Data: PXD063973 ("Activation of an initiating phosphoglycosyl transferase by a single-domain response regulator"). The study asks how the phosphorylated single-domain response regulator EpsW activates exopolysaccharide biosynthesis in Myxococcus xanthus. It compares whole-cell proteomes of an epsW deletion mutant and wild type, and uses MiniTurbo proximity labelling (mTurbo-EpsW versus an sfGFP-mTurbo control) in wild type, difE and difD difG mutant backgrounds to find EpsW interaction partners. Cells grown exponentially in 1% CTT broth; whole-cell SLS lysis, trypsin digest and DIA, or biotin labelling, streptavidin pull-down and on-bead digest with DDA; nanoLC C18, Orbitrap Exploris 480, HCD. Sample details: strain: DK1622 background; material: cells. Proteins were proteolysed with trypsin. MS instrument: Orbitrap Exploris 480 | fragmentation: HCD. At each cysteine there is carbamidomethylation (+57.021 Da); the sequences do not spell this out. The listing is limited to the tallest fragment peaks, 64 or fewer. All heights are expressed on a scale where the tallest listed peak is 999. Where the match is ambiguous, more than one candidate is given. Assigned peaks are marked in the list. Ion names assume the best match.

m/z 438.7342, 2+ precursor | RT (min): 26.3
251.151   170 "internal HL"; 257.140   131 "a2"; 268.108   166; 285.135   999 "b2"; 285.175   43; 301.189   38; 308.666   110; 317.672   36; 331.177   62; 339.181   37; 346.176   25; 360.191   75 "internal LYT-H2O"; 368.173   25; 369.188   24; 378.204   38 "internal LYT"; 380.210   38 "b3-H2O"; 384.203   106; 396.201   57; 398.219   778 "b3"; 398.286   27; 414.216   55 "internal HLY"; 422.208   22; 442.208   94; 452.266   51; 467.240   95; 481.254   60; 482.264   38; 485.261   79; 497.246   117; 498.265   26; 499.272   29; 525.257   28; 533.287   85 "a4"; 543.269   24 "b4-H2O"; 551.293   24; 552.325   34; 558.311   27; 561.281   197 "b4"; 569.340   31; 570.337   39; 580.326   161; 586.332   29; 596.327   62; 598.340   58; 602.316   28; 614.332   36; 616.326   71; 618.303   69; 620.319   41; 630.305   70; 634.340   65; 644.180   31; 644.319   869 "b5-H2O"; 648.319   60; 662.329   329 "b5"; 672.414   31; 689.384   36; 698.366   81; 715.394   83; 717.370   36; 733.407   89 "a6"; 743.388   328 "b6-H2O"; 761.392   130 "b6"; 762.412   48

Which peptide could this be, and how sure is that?
FHLYTVP
Match confidence: 0.90